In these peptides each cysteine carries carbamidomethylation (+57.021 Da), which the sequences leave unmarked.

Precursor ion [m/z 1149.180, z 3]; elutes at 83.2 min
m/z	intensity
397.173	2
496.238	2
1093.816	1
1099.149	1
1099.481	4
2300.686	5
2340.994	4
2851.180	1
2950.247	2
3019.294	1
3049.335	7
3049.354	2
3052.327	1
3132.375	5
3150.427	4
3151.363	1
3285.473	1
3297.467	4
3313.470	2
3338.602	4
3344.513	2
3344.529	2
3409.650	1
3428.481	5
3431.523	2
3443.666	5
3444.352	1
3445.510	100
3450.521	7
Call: VSQISNEAFENDNHQFEFHPSFDMVVTYN [0.60]
Peak labels: precursor (3445.510), b26 (3049.335), b27-H2O (3132.375), b27 (3150.427), y19 (2340.994), b28 (3313.470), y3 (397.173), y4 (496.238), b25 (2950.247), b24 (2851.180)

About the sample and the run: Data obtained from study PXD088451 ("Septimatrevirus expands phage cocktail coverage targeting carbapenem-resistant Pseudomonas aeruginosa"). Septimatrevirus and Pbunavirus phages were isolated and characterized for host range against carbapenem-resistant Pseudomonas aeruginosa, cytotoxicity and cocktail stability. Proteomics was used to characterize a purified phage preparation (virion proteins); a single run is deposited. The digesting enzyme was trypsin. Measurements were performed with timsTOF HT as the instrument.